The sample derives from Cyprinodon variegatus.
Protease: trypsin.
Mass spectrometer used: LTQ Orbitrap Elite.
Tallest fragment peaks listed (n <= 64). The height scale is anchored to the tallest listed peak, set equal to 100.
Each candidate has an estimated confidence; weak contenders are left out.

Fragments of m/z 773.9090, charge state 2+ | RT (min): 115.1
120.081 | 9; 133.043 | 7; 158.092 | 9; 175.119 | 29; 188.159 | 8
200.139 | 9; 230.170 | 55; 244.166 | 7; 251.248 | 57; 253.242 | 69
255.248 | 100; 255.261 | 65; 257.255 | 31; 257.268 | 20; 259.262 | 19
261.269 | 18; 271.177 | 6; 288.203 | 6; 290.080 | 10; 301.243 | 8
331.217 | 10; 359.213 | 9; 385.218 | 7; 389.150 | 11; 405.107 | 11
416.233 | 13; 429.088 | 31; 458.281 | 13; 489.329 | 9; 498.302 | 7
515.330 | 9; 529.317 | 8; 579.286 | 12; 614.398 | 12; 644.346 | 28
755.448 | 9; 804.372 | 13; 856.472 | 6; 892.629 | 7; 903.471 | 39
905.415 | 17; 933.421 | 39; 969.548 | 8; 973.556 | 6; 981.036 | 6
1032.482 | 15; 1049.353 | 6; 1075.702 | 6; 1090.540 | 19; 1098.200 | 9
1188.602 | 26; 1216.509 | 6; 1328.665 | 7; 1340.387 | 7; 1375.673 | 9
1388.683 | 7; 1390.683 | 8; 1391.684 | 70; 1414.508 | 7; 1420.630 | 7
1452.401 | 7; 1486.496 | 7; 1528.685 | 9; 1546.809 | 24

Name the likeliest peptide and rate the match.
- [TMT6plex]-EGIDC[Carbamidomethyl]EVINLR (99%)

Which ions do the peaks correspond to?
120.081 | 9 ?; 133.043 | 7 imm. C(cam); 158.092 | 9 y1-NH3; 175.119 | 29 y1; 188.159 | 8 ?
200.139 | 9 ?; 230.170 | 55 whole tag; 244.166 | 7 ?; 251.248 | 57 ?; 253.242 | 69 ?
255.248 | 100 ?; 255.261 | 65 ?; 257.255 | 31 ?; 257.268 | 20 ?; 259.262 | 19 ?
261.269 | 18 ?; 271.177 | 6 y2-NH3; 288.203 | 6 y2; 290.080 | 10 ?; 301.243 | 8 ?
331.217 | 10 a1; 359.213 | 9 b1; 385.218 | 7 y3-NH3; 389.150 | 11 int(IDC[Carbamidomethyl]); 405.107 | 11 int(DC[Carbamidomethyl]E)
416.233 | 13 b2; 429.088 | 31 ?; 458.281 | 13 ?; 489.329 | 9 ?; 498.302 | 7 y4-NH3
515.330 | 9 y4; 529.317 | 8 b3; 579.286 | 12 ?; 614.398 | 12 y5; 644.346 | 28 b4
755.448 | 9 ?; 804.372 | 13 b5; 856.472 | 6 ?; 892.629 | 7 ?; 903.471 | 39 y7
905.415 | 17 ?; 933.421 | 39 b6; 969.548 | 8 ?; 973.556 | 6 ?; 981.036 | 6 ?
1032.482 | 15 b7; 1049.353 | 6 ?; 1075.702 | 6 ?; 1090.540 | 19 ?; 1098.200 | 9 ?
1188.602 | 26 y10; 1216.509 | 6 ?; 1328.665 | 7 ?; 1340.387 | 7 ?; 1375.673 | 9 ?
1388.683 | 7 ?; 1390.683 | 8 ?; 1391.684 | 70 ?; 1414.508 | 7 ?; 1420.630 | 7 ?
1452.401 | 7 ?; 1486.496 | 7 ?; 1528.685 | 9 ?; 1546.809 | 24 p